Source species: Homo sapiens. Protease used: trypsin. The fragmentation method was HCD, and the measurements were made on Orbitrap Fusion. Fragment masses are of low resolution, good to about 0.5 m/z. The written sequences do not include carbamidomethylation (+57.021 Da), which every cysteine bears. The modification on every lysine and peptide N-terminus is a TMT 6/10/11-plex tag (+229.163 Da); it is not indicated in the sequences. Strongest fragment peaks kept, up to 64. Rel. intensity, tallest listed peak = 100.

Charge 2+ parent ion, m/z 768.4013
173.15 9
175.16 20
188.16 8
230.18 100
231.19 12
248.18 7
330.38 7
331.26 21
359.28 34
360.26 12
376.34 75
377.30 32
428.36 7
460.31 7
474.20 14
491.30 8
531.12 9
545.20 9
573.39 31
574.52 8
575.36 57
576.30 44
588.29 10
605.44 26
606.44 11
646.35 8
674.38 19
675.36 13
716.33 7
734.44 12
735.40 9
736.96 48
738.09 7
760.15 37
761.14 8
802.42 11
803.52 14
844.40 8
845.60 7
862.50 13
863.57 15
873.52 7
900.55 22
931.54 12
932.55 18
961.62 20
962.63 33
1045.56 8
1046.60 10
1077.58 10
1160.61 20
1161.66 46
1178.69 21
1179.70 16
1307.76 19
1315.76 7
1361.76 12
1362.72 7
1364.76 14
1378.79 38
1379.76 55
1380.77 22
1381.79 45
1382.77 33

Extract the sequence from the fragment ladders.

The precursor is at m/z 768.4013, its charge is 2+, and its neutral mass is 1534.788 Da.

y ladder as read from the C-terminus, with water plus a proton (19.018) as the base:
y1 376.34: +357.32 = K(+229.16)
y2 491.30: +114.96 = D
y3 605.44: +114.14 = N
y4 734.44: +129.00 = E
y5 862.50: +128.06 = Q
y6 961.62: +99.12 = V
Final y -> MH+: 574.18 = unidentified residues

Starting from a proton (1.007), the b series reads from the N-terminus:
b1 359.28: +358.27 = E with the terminal +229.16
b2 460.31: +101.03 = T
b3 575.36: +115.05 = D
b4 674.38: +99.02 = V
b5 802.42: +128.04 = Q
b6 931.54: +129.12 = E
b7 1045.56: +114.02 = N
b8 1160.61: +115.05 = D
Delta (MH+ - H2O - last b): 357.17 = K(+229.16)

With a calculated mass of 1534.788 Da, ETDVQENDK is the matched peptide.

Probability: 99%
Annotated peaks:
- 376.34: y1 +K
- 491.30: y2 +D
- 605.44: y3 +N
- 734.44: y4 +E
- 862.50: y5 +Q
- 961.62: y6 +V
- 359.28: b1 +E
- 460.31: b2 +T
- 575.36: b3 +D
- 674.38: b4 +V
- 802.42: b5 +Q
- 931.54: b6 +E
- 1045.56: b7 +N
- 1160.61: b8 +D
- 588.29: y3-NH3
- 716.33: y4-H2O
- 844.40: y5-H2O
- 331.26: a1
- 646.35: a4
- 606.44: y3+i